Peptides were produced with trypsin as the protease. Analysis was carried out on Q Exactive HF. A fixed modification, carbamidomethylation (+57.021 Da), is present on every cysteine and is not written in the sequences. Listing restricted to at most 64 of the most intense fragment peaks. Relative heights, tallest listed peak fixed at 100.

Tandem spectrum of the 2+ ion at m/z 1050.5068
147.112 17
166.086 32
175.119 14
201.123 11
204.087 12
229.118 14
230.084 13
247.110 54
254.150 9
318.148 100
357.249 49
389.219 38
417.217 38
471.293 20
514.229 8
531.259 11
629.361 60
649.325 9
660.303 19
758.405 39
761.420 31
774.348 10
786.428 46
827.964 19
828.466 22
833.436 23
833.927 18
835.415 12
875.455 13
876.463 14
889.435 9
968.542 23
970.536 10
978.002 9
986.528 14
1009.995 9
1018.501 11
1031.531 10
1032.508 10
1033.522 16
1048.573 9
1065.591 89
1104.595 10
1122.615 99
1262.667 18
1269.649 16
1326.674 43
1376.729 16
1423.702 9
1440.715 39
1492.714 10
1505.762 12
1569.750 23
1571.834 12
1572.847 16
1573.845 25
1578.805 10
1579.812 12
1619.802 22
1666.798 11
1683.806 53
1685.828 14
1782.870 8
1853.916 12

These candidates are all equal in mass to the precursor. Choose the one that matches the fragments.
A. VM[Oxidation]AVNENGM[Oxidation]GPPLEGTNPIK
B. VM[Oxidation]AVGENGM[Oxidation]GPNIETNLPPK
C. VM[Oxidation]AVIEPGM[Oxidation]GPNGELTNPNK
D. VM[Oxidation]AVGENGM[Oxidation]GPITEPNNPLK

The answer is A.

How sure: confident
Peak identities: 318.148 [b3]; 1122.615 [y11]; 1065.591 [y10]; 629.361 [y6]; 247.110 [b2]; 1683.806 [y16]; 357.249 [y3]; 1326.674 [y13]; 1440.715 [y14]; 758.405 [y7]; 389.219 [a4]; 417.217 [b4]; 968.542 [y9]; 1569.750 [y15]; 1619.802 [y16-CH4SO]; 471.293 [y4]; 660.303 [b6]; 1262.667 [y13-CH4SO]; 147.112 [y1]; 1269.649 [y12]; 1505.762 [y15-CH4SO]; 1853.916 [y18]; 531.259 [b5]; 1104.595 [y11-H2O]; 774.348 [b7]; 254.150 [b3-CH4SO]; 1048.573 [y10-NH3]; 514.229 [b5-NH3]; 1782.870 [y17]